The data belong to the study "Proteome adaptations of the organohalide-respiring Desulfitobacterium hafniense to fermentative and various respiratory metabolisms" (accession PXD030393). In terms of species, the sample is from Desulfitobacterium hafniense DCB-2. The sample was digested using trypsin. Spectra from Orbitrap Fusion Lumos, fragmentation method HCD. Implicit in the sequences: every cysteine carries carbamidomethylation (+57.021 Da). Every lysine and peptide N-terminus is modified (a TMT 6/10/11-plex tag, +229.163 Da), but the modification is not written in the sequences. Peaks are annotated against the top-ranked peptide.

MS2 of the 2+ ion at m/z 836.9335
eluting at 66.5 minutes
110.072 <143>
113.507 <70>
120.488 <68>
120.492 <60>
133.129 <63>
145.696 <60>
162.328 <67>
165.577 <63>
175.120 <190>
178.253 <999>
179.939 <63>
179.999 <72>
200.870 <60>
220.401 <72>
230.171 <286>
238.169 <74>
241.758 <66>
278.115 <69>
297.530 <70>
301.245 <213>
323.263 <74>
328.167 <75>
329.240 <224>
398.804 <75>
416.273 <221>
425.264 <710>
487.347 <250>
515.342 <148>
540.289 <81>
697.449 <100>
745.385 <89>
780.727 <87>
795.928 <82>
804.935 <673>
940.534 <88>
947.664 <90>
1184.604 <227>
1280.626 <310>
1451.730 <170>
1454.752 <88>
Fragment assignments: 175.120 y1 +R, 425.264 y3 +HL, 540.289 y4 +D, 329.240 b1 +V, 416.273 b2 +S, 515.342 b3 +V, 1280.626 y11-CH4SO, 697.449 b5-CH4SO, 940.534 b7-CH4SO, 1184.604 b9-CH4SO, 301.245 a1, 487.347 a3, 804.935 parent-CH4SO 2+, 110.072 imm. H, 230.171 cleaved tag
Peptide call: VSVM(ox)VNEEDHLR (confident, 99%)
Molecular formula: C67[13C]4H118N19[15N]O24S
Theoretical neutral mass: 1671.8453 Da
Share of listed intensity explained: 58%
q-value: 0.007
Taxon: Desulfitobacterium hafniense
Order taken from the database: M4-E8, H10-L11